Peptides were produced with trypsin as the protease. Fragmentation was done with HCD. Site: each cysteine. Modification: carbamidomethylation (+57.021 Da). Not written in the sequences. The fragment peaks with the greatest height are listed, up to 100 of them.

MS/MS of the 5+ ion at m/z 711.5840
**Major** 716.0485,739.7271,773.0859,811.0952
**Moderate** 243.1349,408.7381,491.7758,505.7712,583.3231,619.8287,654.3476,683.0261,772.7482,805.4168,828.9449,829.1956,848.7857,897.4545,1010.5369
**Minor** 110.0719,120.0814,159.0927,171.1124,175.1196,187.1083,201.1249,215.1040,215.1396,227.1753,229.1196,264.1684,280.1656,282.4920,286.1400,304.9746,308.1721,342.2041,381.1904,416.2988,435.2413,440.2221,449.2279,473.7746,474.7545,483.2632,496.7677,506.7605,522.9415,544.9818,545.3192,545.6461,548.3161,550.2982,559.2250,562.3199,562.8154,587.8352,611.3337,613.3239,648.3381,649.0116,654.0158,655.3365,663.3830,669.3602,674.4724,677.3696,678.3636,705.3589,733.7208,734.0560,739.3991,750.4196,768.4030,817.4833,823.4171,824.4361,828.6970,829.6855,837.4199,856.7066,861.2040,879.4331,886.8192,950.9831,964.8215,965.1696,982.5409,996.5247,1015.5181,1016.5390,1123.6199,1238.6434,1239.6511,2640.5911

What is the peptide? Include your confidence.
  LELGHLSM[+15.9949]LLDVAVSPDDRFILTADRDEKIR [99%]

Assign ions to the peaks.
811.0952 = y_21^3+; 739.7271 = y_19^3+; 716.0485 = y_18^3+; 773.0859 = y_20^3+ 13C; 772.7482 = y_20^3+; 683.0261 = y_17^3+; 1010.5369 = b_9; 619.8287 = b_11^2+; 897.4545 = b_8; 408.7381 = y_6^2+; 654.3476 = y_16^3+ 13C; 583.3231 = y_14^3+; 848.7857 = y_22^3+; 243.1349 = b_2; 505.7712 = b_9^2+; 449.2279 = b_8^2+; 1239.6511 = b_11 13C; 215.1396 = a_2; 1238.6434 = b_11; 654.0158 = y_16^3+; 187.1083 = internal VS; 669.3602 = b_12^2+; 175.1196 = y_1; 879.4331 = b_8-H2O; 440.2221 = b_8-H2O^2+; 750.4196 = b_7; 982.5409 = a_9; 544.9818 = y_13^3+; 1123.6199 = b_10; 1015.5181 = y_17-NH3^2+; 496.7677 = b_9-H2O^2+; 550.2982 = b_5; 416.2988 = y_3; 562.3199 = b_10^2+; 227.1753 = internal LL; 663.3830 = b_6; 308.1721 = internal LGH; 342.2041 = internal LLD; 286.1400 = internal DVA; 264.1684 = y_4-H2O^2+; 171.1124 = internal LG; 215.1040 = internal DV; 229.1196 = internal LD; 110.0719 = imm(H); 201.1249 = internal LS; 120.0814 = imm(F)

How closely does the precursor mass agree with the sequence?
A theoretical m/z of 711.5795 puts the error at +6.4 ppm.

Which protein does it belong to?
tRNA (guanine-N(7)-)-methyltransferase non-catalytic subunit WDR4 (WDR4, P57081), residues 140 to 170.